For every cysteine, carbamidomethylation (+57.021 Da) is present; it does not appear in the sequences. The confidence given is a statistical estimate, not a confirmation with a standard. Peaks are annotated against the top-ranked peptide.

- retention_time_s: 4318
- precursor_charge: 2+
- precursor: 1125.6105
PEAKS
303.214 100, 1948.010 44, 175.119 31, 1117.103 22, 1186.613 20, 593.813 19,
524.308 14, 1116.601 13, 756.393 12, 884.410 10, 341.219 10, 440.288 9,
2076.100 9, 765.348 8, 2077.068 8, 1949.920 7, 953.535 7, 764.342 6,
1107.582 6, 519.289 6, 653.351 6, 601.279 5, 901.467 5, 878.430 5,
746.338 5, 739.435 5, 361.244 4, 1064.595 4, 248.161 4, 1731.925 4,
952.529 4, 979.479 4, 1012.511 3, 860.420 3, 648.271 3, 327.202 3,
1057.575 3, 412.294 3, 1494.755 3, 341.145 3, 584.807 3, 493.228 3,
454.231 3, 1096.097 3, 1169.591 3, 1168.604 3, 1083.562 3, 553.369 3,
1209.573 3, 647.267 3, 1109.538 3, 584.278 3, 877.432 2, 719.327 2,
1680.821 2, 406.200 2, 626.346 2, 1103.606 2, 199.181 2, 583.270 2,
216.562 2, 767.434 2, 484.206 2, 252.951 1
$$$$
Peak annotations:
175.119  y1
303.214  y2
519.289  y4
901.467  y8
1057.575  y9
1186.613  y10
593.813  y10++
756.393  y13++
341.219  b3
440.288  b4
553.369  b5
739.435  b7
1064.595  b10
1731.925  b16
1948.010  b18
2076.100  b19
1168.604  y10-H2O
1169.591  y10-NH3
584.807  y10-H2O++
1494.755  y13-NH3
1680.821  y15-NH3
199.181  a2
412.294  a4
1116.601  precursor-H2O++
1117.103  precursor-NH3++
327.202  int INV
Likeliest peptide: IINVIGEPIDERGPVETDKR
Estimated probability: 0.99
Calculated monoisotopic mass: 2249.2016 Da
Error: +2.2 ppm
Cleavages seen: 10 of 19
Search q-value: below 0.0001
Protein's organism: Nematostella vectensis
Precursor neutral mass: 2249.206 Da
Order not shown by the fragments: I1-N3, G6-E7, P8-D10, G13-E16, T17-D18

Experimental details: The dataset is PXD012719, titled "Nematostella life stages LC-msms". Origin (species): Nematostella vectensis. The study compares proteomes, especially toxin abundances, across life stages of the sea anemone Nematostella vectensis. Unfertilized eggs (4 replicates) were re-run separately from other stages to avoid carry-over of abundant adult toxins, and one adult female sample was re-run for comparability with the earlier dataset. Protein cleavage by trypsin. MS2 spectra: HCD, acquired on Q Exactive.